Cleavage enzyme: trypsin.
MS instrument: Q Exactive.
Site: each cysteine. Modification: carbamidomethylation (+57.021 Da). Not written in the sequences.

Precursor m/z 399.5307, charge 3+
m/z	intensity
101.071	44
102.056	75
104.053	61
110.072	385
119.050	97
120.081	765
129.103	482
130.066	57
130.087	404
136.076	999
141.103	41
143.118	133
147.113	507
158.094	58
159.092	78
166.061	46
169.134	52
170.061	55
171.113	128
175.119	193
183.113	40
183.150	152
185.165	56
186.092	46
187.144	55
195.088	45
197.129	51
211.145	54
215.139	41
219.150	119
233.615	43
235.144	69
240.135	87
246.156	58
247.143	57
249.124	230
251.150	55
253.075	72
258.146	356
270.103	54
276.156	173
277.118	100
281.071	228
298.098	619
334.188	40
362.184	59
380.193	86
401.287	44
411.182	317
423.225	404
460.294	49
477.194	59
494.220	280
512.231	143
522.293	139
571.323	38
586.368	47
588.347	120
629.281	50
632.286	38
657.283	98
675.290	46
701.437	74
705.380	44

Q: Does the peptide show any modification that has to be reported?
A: No modification to report.

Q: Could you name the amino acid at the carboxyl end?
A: It is lysine (K).

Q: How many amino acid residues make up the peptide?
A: 9 residues in total.

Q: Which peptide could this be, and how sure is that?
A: CHLTYVFEK [high, 99%]

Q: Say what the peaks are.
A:
102.056,E immonium
110.072,H immonium
120.081,F immonium
129.103,y1-H2O
130.066,y2-NH3^2
130.087,y1-NH3
136.076,Y immonium
147.113,y1
187.144,LT-CO internal
197.129,LT-H2O internal
215.139,LT internal
219.150,VF-CO internal
247.143,VF internal
249.124,FE-CO internal
251.150,HL internal
258.146,y2-H2O
270.103,a2
276.156,y2
277.118,FE internal
298.098,b2
411.182,b3
423.225,y3
494.220,b4-H2O
512.231,b4
522.293,y4
657.283,b5-H2O
675.290,b5